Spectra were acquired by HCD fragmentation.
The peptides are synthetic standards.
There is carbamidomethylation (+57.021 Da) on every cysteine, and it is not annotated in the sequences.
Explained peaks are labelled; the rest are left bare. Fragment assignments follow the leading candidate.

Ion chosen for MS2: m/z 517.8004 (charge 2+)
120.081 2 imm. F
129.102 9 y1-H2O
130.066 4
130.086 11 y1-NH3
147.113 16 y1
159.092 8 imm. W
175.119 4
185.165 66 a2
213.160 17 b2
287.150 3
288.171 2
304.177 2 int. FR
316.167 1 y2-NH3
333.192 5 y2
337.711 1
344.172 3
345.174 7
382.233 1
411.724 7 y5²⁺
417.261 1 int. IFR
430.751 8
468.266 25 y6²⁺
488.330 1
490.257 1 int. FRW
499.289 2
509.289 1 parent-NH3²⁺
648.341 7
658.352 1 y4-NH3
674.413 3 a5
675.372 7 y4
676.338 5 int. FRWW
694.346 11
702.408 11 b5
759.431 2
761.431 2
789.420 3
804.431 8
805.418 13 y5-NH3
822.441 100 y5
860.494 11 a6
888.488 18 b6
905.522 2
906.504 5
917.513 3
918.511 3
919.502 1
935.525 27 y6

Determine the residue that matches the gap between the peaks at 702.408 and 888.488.
The step is 186.080; tryptophan (W) has residue mass 186.079 and matches it.

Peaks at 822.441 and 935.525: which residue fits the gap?
Difference 113.084, in line with leucine or isoleucine (L/I) (residue mass 113.084).

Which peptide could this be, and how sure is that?
VIFRWWK - 98%

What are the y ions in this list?
y1, y2, y4, y5 and y6.

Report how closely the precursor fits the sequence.
The deviation from the calculated m/z of 517.8004 is +0.1 ppm.

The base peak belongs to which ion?
The signal at m/z 822.441 corresponds to y5, namely the last 5 residues (FRWWK), charge 1+.